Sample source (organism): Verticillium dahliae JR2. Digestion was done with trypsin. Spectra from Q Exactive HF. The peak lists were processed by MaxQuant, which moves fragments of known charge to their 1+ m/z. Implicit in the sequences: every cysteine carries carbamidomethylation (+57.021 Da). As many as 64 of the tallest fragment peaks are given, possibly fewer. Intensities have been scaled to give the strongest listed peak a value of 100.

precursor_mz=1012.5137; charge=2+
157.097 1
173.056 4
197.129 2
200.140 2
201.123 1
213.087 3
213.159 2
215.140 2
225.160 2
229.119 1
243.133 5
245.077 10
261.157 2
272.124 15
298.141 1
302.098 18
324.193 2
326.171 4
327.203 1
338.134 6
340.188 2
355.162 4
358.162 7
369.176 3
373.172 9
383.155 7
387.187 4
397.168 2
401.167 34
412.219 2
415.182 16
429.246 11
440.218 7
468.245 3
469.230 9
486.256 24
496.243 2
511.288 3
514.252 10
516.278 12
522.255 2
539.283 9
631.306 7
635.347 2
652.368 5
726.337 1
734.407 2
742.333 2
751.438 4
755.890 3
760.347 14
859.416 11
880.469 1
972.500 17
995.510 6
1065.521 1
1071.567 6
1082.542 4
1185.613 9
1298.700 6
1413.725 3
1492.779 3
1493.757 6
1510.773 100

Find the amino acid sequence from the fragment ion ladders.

The precursor appears at m/z 1012.5137 with charge 2+; its neutral mass is 2023.013 Da.

y series, read from the C-terminus, beginning at water plus a proton (19.018):
y2 261.157: +242.139 = possibly E + L/I, or K + N (order not shown)
y4 429.246: +168.089 = possibly A + P (order not shown)
y5 516.278: +87.032 = S
y6 631.306: +115.028 = D
y7 760.347: +129.041 = E
y8 859.416: +99.069 = V
y9 972.500: +113.084 = L/I
y10 1071.567: +99.067 = V
y11 1185.613: +114.046 = N
y12 1298.700: +113.087 = L/I
y13 1413.725: +115.025 = D
y14 1510.773: +97.048 = P
Step from the final y ion to the whole peptide (MH+): 513.25 = an unresolved gap

b-ion ladder, read starting at the N-terminus, from a single proton (1.007):
b? 157.097: +156.090 = possibly R, or G + V (order not shown)
b? 272.124: +115.027 = D
b? 401.167: +129.043 = E
b? 514.252: +113.085 = L/I
b? 726.337: +212.085 = possibly D + P (order not shown)

Together the steps give <gap 156.090>DELPDLNVLVEDS<gap 168.089><gap 242.139>, with each open stretch written as its mass. Read L as L or I.

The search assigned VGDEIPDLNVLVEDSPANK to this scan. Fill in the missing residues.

Gap 156.090 -> VG (156.090)
Gap 168.089 -> PA (168.090)
Gap 242.139 -> NK (242.138)
Peptide mass: 2023.011 Da (calculated).

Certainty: 99%
Ion assignments: y2 261.16, y4 429.25, y5 516.28, y6 631.31, y7 760.35, y8 859.42, y9 972.50, y10 1071.57, y11 1185.61, y12 1298.70, y13 1413.73, y14 1510.77, y14++ 755.89, b2 157.10, b3 272.12, b4 401.17, b5 514.25, b7 726.34, y4-NH3 412.22, y7-H2O 742.33, y14-NH3 1493.76, b4-H2O 383.16, b5-H2O 496.24, a4 373.17, a5 486.26, GD internal 173.06, DL-CO internal 201.12, PD internal 213.09, VL internal 213.16, EI-CO internal 215.14, DL internal 229.12, EI internal 243.13, DE internal 245.08, GDE internal 302.10, IPD internal 326.17, LNV internal 327.20, EIP internal 340.19, DEI internal 358.16, GDEI internal 415.18, PDLNV internal 539.28, PDLNVL internal 652.37